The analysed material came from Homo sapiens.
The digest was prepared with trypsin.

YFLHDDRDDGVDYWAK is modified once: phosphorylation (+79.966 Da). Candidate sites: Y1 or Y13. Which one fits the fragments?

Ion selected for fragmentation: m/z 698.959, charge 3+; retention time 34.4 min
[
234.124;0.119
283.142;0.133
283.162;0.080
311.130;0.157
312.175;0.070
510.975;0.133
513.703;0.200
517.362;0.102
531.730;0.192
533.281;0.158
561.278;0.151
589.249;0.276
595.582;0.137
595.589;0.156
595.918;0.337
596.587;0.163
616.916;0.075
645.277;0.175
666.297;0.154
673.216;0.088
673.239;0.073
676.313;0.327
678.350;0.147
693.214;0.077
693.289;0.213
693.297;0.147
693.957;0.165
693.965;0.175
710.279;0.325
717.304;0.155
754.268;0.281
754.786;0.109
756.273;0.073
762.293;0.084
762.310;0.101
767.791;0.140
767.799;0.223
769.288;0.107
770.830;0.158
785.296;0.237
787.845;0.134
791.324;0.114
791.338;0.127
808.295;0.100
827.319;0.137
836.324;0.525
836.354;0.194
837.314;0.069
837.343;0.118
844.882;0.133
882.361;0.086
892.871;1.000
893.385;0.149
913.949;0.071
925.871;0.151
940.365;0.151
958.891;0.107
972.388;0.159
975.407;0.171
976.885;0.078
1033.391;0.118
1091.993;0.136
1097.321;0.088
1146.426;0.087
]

Ion(s) b5 at 676.313, y13^2+ at 836.324 and y14^2+ at 892.871: match for Y13, no match for Y1. Position of the modification: Y13. Written out: YFLHDDRDDGVDY[Phospho]WAK.

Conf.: confident
Matched peaks: 283.142 -> a2 | 531.730 -> b8^2+ | 561.278 -> b4 | 589.249 -> b9^2+ | 595.582 -> y14^3+ | 666.297 -> prec-H3PO4^3+ | 676.313 -> b5 | 693.289 -> prec-NH3^3+ | 710.279 -> y11^2+ | 762.293 -> y5 | 767.799 -> y12^2+ | 791.338 -> b6 | 827.319 -> y13-H2O^2+ | 836.324 -> y13^2+ | 837.314 -> b13-H2O^2+ | 892.871 -> y14^2+ | 1033.391 -> y8